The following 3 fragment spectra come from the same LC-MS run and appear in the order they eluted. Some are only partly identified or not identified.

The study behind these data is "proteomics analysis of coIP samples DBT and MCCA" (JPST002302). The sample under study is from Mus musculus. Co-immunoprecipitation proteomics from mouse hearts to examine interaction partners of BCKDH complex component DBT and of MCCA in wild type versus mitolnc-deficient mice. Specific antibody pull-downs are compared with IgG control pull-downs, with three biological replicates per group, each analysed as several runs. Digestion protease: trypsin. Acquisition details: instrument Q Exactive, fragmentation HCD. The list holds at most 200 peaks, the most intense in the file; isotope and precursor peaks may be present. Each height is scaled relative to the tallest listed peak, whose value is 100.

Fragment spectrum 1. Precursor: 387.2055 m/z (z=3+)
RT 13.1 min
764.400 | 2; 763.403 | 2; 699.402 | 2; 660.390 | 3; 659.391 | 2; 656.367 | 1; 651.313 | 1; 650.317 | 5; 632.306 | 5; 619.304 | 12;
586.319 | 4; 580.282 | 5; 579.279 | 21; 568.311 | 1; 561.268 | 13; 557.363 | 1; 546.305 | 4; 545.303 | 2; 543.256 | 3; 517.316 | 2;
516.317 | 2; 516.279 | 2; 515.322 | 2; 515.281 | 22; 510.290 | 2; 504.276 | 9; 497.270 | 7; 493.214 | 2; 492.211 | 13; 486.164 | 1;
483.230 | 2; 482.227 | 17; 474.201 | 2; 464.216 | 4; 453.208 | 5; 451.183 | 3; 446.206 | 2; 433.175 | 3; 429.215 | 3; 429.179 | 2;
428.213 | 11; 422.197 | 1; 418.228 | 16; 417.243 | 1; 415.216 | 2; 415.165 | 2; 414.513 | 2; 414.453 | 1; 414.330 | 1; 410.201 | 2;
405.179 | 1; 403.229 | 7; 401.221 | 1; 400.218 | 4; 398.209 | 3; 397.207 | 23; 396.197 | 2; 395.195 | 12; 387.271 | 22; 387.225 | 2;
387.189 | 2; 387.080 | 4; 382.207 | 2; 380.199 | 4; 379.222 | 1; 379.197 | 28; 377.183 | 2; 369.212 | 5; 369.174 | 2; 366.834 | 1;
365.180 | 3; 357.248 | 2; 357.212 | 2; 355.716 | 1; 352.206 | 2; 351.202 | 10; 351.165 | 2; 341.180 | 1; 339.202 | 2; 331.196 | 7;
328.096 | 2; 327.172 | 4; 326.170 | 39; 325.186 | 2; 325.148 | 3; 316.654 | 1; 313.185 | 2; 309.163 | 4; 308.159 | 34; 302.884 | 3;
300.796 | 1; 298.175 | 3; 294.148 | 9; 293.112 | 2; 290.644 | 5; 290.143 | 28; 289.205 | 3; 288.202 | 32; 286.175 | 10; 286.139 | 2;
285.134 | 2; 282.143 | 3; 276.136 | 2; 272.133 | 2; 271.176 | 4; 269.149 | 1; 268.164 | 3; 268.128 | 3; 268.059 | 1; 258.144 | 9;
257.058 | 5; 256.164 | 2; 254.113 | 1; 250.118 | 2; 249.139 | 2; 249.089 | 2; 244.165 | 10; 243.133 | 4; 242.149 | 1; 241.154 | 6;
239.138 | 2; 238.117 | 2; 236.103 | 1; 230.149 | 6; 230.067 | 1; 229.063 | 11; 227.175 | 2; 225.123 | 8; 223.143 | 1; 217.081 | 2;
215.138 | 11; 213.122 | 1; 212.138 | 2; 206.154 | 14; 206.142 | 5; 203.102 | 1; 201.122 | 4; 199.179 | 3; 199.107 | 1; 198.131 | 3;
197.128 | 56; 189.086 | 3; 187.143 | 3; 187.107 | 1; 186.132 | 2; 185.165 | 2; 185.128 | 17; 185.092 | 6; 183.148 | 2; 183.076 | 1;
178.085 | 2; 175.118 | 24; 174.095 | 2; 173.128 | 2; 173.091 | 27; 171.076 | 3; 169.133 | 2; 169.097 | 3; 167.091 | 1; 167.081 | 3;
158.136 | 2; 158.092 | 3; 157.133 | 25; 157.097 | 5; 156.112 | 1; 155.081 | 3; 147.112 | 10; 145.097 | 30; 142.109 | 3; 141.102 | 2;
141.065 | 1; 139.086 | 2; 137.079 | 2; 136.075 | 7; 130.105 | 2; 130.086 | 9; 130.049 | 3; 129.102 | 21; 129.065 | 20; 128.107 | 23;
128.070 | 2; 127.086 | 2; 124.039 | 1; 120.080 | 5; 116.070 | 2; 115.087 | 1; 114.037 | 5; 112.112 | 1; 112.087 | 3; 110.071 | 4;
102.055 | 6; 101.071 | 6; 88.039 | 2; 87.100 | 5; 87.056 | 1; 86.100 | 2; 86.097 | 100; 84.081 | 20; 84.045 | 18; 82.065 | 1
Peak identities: 84.045 (imm. E-H2O), 84.081 (imm. K-NH3), 86.097 (imm. L/I), 87.100 (imm. L/I M+1), 102.055 (a1), 129.102 (y1-H2O), 130.086 (y1-NH3), 130.105 (y1-H2O M+1), 147.112 (y1), 215.138 (a2), 225.123 (b2-H2O), 230.149 (y2-CH4SO), 243.133 (b2), 256.164 (ALA internal), 258.144 (y5-CH4SO²⁺), 268.128 (PST-H2O internal), 268.164 (IT[-18.0106]A internal), 276.136 (y2-H2O), 286.139 (PST internal), 290.143 (y5²⁺), 290.644 (y5²⁺ M+1), 294.148 (y2), 298.175 (a3), 308.159 (b3-H2O), 309.163 (b3-H2O M+1), 316.654 (y6-H2O²⁺), 326.170 (b3), 327.172 (b3 M+1), 331.196 (y3-CH4SO), 339.202 (T[-18.0106]ALA internal), 369.212 (a4), 377.183 (y3-H2O), 379.197 (b4-H2O), 380.199 (b4-H2O M+1), 382.207 (y7²⁺), 395.195 (y3), 396.197 (y3 M+1), 397.207 (b4), 398.209 (b4 M+1), 418.228 (y4-CH4SO), 433.175 (PSTM[+15.9949] internal), 464.216 (y4-H2O), 482.227 (y4), 483.230 (y4 M+1), 510.290 (b5), 515.281 (y5-CH4SO), 516.279 (y5-CH4SO M+1), 561.268 (y5-H2O), 579.279 (y5), 580.282 (y5 M+1), 586.319 (y6-CH4SO), 632.306 (y6-H2O), 650.317 (y6), 699.402 (y7-CH4SO), 763.403 (y7), 764.400 (y7 M+1)
Putative peptide: EIT[-18.0106]ALAPSTM[+15.9949]K
Probability correct: 0.85
Bond coverage: 9 of 10; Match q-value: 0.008; Order taken from the database: E1-I2

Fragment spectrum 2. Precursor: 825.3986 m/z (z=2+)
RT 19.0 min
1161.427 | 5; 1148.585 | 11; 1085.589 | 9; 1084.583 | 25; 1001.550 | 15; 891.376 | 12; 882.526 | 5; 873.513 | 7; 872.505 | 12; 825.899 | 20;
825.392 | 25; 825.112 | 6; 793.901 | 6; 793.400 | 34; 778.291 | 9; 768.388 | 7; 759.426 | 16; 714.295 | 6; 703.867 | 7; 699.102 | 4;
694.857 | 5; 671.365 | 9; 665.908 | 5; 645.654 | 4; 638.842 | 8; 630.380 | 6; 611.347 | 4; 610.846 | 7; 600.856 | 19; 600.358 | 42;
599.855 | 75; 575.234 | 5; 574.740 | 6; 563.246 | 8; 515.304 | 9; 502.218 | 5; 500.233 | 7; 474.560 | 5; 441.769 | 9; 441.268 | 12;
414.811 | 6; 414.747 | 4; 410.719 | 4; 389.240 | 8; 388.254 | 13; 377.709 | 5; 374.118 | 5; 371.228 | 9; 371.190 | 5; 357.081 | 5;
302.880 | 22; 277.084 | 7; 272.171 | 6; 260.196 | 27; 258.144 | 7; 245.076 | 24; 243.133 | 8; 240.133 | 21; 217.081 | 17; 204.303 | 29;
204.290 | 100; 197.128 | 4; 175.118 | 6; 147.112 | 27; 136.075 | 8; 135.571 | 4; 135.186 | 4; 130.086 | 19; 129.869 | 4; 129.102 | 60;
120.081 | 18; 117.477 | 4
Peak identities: 129.102 (y1-H2O), 130.086 (y1-NH3), 147.112 (y1), 217.081 (a2), 245.076 (b2), 260.196 (y2), 371.190 (EIQ internal), 371.228 (y3-NH3), 374.118 (b3), 388.254 (y3), 500.233 (Q[+0.9840]EIQ internal), 502.218 (b4), 575.234 (b9²⁺), 630.380 (y5), 638.842 (y10²⁺), 694.857 (y11-NH3²⁺), 714.295 (b6-CH4SO), 759.426 (y6), 778.291 (b6), 793.400 (prec-CH4SO²⁺), 793.901 (prec-CH4SO²⁺ M+1), 872.505 (y7), 873.513 (y7 M+1), 891.376 (b7), 1001.550 (y8), 1084.583 (y9-CH4SO), 1085.589 (y9-CH4SO M+1), 1148.585 (y9)
Putative peptide: DEEKM[+15.9949]ELQ[+0.9840]EIQLK
Probability correct: 0.45
Also possible: DEEKM[+15.9949]EIQ[+0.9840]EIQLK - 0.45

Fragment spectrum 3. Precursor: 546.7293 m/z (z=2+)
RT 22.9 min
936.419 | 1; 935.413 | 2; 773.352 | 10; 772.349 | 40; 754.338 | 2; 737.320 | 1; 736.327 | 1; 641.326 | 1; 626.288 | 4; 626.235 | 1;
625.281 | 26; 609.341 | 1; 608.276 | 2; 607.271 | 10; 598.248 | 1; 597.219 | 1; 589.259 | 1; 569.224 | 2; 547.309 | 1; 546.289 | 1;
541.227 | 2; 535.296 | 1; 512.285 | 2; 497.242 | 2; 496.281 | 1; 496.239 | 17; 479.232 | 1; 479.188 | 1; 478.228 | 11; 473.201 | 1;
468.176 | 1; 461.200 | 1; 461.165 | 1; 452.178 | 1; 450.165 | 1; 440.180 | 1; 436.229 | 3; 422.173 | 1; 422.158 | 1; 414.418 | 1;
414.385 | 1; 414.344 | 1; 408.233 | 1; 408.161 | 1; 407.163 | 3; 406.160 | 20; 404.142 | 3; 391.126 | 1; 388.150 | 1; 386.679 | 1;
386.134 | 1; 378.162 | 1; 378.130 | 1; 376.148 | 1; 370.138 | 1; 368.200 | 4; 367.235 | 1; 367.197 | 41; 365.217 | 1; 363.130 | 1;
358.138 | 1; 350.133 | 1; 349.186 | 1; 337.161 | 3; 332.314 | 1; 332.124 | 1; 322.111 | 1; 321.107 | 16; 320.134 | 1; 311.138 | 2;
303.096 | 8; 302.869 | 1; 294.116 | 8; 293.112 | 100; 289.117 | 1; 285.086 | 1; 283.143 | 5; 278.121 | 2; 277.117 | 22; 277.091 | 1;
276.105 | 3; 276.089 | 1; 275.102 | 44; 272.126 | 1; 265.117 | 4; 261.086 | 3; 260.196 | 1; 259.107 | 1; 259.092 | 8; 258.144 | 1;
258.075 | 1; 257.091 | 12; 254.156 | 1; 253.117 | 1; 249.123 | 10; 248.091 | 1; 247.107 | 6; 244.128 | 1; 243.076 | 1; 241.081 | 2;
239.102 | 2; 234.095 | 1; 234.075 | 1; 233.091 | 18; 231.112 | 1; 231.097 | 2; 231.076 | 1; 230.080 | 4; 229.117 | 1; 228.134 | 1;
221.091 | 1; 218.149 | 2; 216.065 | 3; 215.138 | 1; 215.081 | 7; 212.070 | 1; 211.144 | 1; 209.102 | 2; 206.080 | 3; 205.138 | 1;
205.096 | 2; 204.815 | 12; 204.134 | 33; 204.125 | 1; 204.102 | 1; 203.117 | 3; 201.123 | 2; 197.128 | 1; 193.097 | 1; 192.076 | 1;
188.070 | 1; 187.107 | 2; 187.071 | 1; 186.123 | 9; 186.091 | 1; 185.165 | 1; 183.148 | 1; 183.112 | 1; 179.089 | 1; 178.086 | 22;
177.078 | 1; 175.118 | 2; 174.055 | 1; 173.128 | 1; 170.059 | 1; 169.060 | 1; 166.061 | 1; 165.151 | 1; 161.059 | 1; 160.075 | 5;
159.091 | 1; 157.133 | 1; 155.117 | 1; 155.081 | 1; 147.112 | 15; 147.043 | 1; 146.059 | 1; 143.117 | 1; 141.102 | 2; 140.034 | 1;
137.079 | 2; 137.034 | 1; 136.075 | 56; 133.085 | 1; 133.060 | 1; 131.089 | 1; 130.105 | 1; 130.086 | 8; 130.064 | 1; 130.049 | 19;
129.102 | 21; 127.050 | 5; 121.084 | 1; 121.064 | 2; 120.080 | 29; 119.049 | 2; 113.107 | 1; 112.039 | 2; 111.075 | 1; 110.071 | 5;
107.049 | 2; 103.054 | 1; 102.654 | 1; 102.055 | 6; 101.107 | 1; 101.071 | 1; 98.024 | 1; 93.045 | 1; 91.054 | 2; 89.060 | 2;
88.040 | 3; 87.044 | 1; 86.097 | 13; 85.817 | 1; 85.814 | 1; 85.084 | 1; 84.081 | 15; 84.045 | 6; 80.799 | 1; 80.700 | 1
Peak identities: 84.045 (imm. E-H2O), 84.081 (imm. K-NH3), 85.084 (imm. K-NH3 M+1), 88.040 (imm. D), 101.107 (imm. K), 102.055 (imm. E), 120.080 (imm. F), 121.084 (imm. F M+1), 129.102 (y1-H2O), 130.049 (a1), 130.086 (y1-NH3), 131.089 (y1-NH3 M+1), 136.075 (imm. Y), 137.079 (imm. Y M+1), 147.112 (y1), 186.123 (y2-H2O), 187.107 (y2-NH3), 193.097 (YG-CO internal), 204.134 (y2), 205.138 (y2 M+1), 221.091 (YG internal), 231.097 (EE-CO internal), 241.081 (EE-H2O internal), 249.123 (FE-CO internal), 259.092 (EE internal), 259.107 (FE-H2O internal), 277.117 (FE internal), 278.121 (FE internal M+1), 283.143 (YF-CO internal), 293.112 (a2), 294.116 (a2 M+1), 303.096 (b2-H2O), 311.138 (YF internal), 321.107 (b2), 322.111 (b2 M+1), 332.124 (EYG-H2O internal), 349.186 (y3-H2O), 350.133 (EYG internal), 367.197 (y3), 368.200 (y3 M+1), 378.162 (y6-NH3²⁺), 386.679 (y6²⁺), 388.150 (FEE-H2O internal), 404.142 (EEY-H2O internal), 406.160 (FEE internal), 407.163 (FEE internal M+1), 422.158 (EEY internal), 440.180 (a3), 450.165 (b3-H2O), 468.176 (b3), 478.228 (y4-H2O), 479.232 (y4-H2O M+1), 496.239 (y4), 497.242 (y4 M+1), 569.224 (a4), 597.219 (b4), 607.271 (y5-H2O), 608.276 (y5-H2O M+1), 625.281 (y5), 626.288 (y5 M+1), 754.338 (y6-H2O), 772.349 (y6), 773.352 (y6 M+1), 935.413 (y7), 936.419 (y7 M+1)
Putative peptide: [+42.0106]-DYFEEYGK
Probability correct: 0.85
Bond coverage: 7 of 7; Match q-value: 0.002; Order taken from the database: none